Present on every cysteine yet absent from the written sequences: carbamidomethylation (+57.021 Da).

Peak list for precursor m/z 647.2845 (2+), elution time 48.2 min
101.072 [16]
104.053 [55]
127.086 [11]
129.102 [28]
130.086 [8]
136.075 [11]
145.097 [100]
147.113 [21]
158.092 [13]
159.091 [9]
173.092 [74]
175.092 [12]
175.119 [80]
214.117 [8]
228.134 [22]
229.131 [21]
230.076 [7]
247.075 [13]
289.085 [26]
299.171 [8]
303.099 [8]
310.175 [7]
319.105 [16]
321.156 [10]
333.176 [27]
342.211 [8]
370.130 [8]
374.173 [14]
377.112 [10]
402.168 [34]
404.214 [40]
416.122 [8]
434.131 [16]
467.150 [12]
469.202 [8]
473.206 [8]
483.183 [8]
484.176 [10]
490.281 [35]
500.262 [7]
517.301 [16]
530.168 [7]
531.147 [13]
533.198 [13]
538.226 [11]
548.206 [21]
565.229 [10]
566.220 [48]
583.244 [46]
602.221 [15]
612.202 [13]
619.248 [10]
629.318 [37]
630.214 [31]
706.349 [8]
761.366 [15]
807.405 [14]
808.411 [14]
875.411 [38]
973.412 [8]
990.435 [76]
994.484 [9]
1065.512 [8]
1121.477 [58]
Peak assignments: 145.097 a2, 990.435 y9, 173.092 b2, 1121.477 y10, 104.053 immonium M, 404.214 y4, 875.411 y8, 629.318 y6-NH3, 630.214 b6-H2O, 129.102 y1-H2O, 333.176 y3, 147.113 y1, 517.301 y5, 761.366 y7, 533.198 b5, 247.075 int. MD, 130.086 y1-NH3, 973.412 y9-NH3, 230.076 int. DN
Ranked matches:
1. TAMDNS(fo)EIAGEK: 0.85
Calculated mass: 1292.5554 Da
Matched intensity: 48%
Backbone bonds with an ion: 8 of 11
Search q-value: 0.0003
From protein: MICOS complex subunit Mic60 (Immt, Q8CAQ8)
Protein positions: 257-268
Order not fixed by the main ion series: T1-A2, S6-E7, G10-E11

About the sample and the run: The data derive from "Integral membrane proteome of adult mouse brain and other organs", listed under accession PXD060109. Taxon: Mus musculus. Recorded for this sample: genotype: wild type; material: heart; extract: integral membrane fraction (carbonate-extracted); time: adult. Digestion enzyme: trypsin.